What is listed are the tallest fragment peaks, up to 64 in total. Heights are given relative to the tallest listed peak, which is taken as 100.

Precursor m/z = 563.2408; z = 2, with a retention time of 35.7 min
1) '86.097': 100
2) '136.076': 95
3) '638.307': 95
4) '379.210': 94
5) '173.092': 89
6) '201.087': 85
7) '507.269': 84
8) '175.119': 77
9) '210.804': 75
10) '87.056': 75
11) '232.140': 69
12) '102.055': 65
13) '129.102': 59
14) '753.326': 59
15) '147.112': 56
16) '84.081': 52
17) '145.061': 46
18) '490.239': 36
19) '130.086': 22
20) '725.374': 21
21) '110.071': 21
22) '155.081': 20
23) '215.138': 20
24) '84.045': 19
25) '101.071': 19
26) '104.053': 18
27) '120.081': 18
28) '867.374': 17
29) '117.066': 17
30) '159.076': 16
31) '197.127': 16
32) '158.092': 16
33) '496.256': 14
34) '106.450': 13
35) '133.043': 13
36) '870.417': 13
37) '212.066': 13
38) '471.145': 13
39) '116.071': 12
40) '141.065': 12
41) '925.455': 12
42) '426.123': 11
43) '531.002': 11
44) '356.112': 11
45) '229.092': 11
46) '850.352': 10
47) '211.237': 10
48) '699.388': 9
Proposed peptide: SGNNDMQFGR - secure
Elemental formula: C44H68N16O17S
Monoisotopic mass: 1124.4669 Da
Error: +0.1 ppm
Bonds covered: 8 of 9
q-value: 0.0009
Residues whose order the peaks leave open: S1-G2
Assigned peaks: Imm-Q-NH3 (84.05) | Imm-N (87.06) | Imm-Q (101.07) | Imm-M (104.05) | a2+ (117.07) | Imm-F (120.08) | b2+ (145.06) | y1-NH3+ (158.09) | y1+ (175.12) | y2+ (232.14) | y3+ (379.21) | b5-NH3+ (471.15) | y4-NH3+ (490.24) | y4+ (507.27) | y5+ (638.31) | y6+ (753.33) | y7-NH3+ (850.35) | y7+ (867.37)

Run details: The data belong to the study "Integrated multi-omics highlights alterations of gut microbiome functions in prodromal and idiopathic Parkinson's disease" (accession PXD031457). Sample conditions: organism: human gut metagenome; material: feces. The protein sample was treated with trypsin for digestion. Tandem mass spectra were obtained on Q Exactive HF.